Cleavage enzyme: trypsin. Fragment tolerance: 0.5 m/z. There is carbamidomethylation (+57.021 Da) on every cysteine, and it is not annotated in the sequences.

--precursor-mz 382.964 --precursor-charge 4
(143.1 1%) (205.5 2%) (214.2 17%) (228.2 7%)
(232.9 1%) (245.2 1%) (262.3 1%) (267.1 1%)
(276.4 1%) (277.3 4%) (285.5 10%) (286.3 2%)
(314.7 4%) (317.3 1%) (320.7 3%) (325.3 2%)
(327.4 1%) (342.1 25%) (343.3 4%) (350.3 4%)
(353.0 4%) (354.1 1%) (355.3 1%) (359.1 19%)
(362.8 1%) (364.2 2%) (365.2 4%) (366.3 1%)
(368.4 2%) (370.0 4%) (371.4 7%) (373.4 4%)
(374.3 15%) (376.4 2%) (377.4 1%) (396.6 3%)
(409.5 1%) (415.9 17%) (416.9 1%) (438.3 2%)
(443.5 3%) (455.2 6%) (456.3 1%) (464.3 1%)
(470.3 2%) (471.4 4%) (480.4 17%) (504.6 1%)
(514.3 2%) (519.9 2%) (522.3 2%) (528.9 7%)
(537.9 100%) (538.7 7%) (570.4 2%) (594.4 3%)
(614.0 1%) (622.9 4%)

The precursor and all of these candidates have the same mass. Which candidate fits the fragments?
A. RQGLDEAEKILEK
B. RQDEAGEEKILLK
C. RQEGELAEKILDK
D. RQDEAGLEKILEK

A; RQGLDEAEKILEK. Matched ions (b and y): 18 for A, 10 for B, 7 for C and 10 for D.

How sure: very strong
Fragment assignments: 480.4 y8^2, 537.9 y9^2 +D, 359.1 y9^3, 594.4 y10^2 +L, 622.9 y11^2 +G, 342.1 b3 +RQG, 455.2 b4 +L, 350.3 b6^2 +DE, 514.3 b9^2 +AEK, 438.3 b4-NH3, 415.9 y7^2 or y11^3, 456.3 b4 M+1